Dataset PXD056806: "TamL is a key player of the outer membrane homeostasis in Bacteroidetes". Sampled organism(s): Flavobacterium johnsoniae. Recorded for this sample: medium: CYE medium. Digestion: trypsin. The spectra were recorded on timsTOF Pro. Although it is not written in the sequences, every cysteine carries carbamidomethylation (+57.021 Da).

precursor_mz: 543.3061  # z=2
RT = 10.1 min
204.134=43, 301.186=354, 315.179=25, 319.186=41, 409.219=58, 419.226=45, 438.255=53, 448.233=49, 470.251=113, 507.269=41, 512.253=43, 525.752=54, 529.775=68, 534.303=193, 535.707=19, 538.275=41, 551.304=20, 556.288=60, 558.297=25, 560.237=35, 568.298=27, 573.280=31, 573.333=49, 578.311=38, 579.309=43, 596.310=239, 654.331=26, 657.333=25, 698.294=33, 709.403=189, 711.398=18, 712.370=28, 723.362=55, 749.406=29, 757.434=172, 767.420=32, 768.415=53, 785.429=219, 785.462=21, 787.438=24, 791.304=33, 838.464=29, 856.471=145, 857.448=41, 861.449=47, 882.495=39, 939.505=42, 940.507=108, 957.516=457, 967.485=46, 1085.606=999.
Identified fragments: 204.134 [y(2) +GK]; 301.186 [y(3) +P]; 438.255 [y(4) +H]; 596.310 [y(6) +GT]; 709.403 [y(7) +I]; 856.471 [y(8) +F]; 957.516 [y(9) +T]; 785.429 [b(7)]; 882.495 [b(8) +P]; 939.505 [b(9) +G]; 470.251 [b(9)^2+]; 578.311 [y(6)-H2O]; 838.464 [y(8)-H2O]; 940.507 [y(9)-NH3]; 767.420 [b(7)-H2O]; 768.415 [b(7)-NH3]; 757.434 [a(7)]; 534.303 [prec-H2O^2+]; 1085.606 [prec]; 409.219 [int(IGTH)]; 419.226 [int(TFIG)]
Proposed sequence: KTFIGTHPGK (0.99)
Modifications: none; Formula: C50H80N14O13; Theoretical neutral mass: 1084.6029 Da; Mass error: -4.9 ppm; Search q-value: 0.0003; From protein: TonB-dependent transporter Oar-like beta-barrel domain-containing protein (Fjoh_3841, A5FD66); Position in protein: 257-266; Observed mass: 1084.598 Da